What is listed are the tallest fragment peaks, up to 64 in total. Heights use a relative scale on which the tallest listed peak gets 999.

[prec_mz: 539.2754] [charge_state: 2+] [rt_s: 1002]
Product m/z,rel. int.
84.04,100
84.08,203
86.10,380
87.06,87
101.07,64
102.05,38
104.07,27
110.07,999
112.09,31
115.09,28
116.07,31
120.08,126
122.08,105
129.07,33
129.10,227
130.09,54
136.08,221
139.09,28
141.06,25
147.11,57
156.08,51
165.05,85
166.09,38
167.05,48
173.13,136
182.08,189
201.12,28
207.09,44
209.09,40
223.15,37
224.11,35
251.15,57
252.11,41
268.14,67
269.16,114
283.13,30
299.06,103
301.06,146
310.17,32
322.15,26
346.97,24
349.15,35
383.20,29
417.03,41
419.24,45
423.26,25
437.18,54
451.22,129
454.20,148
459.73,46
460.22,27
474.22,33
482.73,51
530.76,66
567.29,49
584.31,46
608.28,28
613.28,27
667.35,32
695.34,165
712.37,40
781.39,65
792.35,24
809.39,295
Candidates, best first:
1. (pyro)-QRADLQNHL, firm, 99%
Monoisotopic mass: 1076.5363 Da
Mass error: -0.1 ppm
Bonds covered: 5 of 8
Stretches of unproven order: Q1-R2, A3-D4, H8-L9
Peaks accounted for: 110.07 immonium H | 86.10 immonium L/I | 809.39 b7 | 695.34 b6 | 454.20 b4 | 269.16 y2 | 84.04 a1 | 87.06 immonium N | 268.14 b2 | 530.76 prec-NH3^2 | 781.39 a7 | 101.07 immonium Q | 251.15 y2-H2O | 437.18 b4-NH3 | 567.29 b5 | 252.11 internal NH | 224.11 internal NH-CO | 667.35 a6 | 112.09 immonium R-NH3 | 383.20 y3 | 322.15 b3-NH3

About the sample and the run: Species: Homo sapiens. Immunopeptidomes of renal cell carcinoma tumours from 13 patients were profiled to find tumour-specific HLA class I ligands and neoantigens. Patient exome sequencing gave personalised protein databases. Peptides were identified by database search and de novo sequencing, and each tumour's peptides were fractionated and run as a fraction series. Recorded for this sample: material: kidney tumour tissue; clinical group: renal cell carcinoma; extract: HLA class I immunopeptides (W6/32 immunoprecipitation); fraction: 1. The samples were not digested with a protease. The instrument used was Q Exactive HF.